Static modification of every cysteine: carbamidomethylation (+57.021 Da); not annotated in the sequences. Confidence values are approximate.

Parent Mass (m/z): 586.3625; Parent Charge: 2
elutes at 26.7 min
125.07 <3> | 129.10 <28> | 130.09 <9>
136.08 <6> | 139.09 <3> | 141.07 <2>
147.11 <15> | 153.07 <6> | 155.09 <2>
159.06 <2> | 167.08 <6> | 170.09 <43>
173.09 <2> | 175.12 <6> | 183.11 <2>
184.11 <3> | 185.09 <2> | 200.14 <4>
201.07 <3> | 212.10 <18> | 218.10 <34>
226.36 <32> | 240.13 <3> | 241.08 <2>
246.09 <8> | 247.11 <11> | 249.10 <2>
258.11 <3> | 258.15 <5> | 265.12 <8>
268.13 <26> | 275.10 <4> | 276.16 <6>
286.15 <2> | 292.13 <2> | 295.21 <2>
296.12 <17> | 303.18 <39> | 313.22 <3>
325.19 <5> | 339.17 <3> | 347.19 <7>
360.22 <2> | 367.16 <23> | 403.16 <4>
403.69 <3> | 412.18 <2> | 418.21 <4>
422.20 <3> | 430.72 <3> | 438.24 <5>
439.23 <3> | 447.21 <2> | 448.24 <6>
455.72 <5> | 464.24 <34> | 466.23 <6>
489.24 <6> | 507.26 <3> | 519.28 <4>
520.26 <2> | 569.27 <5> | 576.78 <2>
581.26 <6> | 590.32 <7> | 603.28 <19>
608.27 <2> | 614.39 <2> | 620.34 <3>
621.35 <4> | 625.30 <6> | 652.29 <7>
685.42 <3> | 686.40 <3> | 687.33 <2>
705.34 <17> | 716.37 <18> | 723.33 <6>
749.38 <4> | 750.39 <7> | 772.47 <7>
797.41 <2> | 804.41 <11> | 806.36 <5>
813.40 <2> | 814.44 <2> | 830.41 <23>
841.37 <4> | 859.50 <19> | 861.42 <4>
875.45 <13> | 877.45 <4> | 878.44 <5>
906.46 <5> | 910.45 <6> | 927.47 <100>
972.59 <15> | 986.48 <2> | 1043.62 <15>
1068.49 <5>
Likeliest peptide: KAISSANLLVR (90%)
PTMs: none
Error: +1.7 ppm
Matched intensity: 8%
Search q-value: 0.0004
Protein: Echinoderm microtubule-associated protein-like 3 (EML3, Q32P44)
Residues: 173-183
Protein's organism: Homo sapiens
Observed mass: 1170.710 Da
Residues the ladder does not order: S5-A6, N7-V10
Fragment matches:
| m/z | ion |
|---|---|
| 175.12 | y1 |
| 614.39 | y5 |
| 772.47 | y7 |
| 859.50 | y8 |
| 972.59 | y9 |
| 1043.62 | y10 |
| 200.14 | b2 |
| 313.22 | b3 |
| 183.11 | b2-17 |
| 295.21 | b3-18 |
Probably mixed in: EYQELM[Oxidation]NVK, 2+, precursor 585.28. Ions: y1 147.11, y3 360.22, y4 507.26, y5 620.34, y6 749.38, y7 877.45

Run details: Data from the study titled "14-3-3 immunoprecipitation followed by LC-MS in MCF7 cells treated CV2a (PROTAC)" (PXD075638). Origin (species): Homo sapiens. Proteolysis: trypsin. Acquisition details: instrument Orbitrap Exploris 480, fragmentation HCD.